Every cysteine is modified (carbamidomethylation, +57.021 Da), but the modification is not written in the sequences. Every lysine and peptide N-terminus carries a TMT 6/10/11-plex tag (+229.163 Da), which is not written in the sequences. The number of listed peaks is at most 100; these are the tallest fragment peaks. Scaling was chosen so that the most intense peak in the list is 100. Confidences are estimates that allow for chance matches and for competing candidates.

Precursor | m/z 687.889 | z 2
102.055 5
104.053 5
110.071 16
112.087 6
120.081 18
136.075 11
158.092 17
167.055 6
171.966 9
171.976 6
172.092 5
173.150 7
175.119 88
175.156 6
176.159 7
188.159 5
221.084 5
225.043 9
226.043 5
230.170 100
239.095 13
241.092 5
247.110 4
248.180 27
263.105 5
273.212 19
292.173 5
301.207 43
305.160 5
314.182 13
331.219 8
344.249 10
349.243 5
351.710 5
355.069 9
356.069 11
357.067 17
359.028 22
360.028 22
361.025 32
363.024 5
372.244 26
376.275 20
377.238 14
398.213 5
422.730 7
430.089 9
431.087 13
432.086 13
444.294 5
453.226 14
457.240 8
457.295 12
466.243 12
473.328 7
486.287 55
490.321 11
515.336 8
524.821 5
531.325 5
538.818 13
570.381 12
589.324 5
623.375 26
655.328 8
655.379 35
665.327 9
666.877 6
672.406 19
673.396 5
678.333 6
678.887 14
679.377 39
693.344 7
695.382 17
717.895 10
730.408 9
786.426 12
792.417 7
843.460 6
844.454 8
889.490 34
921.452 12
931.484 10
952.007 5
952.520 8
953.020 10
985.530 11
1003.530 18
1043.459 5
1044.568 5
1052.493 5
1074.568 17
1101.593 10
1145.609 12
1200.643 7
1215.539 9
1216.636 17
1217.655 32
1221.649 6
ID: AANPFNSLGVR
How sure: 0.99
Next best: none found
Modifications: only the fixed ones; Formula: C58[13C]4H100N17[15N]O17; Calculated mass: 1373.7618 Da; Explained intensity: 41%; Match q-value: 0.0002; From protein: Response regulator (DQK91_04695, A0A6P1ZK40); Organism: Oceanidesulfovibrio marinus; Residues the ladder does not order: P4-F5
Fragment ions:
112.09: imm(R-17)
120.08: imm(F)
158.09: y1-17
175.12: y1
230.17: whole tag
273.21: a1
301.21: b1
314.18: y3-17
344.25: a2
372.24: b2
444.29: y4
486.29: b3
531.33: y5
678.89: precursor-18^2
679.38: precursor-17^2
730.41: b5
844.45: b6
889.49: y8
931.48: b7
1003.53: y9
1044.57: b8
1074.57: y10
1101.59: b9

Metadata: The sample was obtained from Oceanidesulfovibrio marinus. The peptides result from digestion with trypsin. Fragmentation was carried out by HCD, with Q Exactive Plus as the instrument.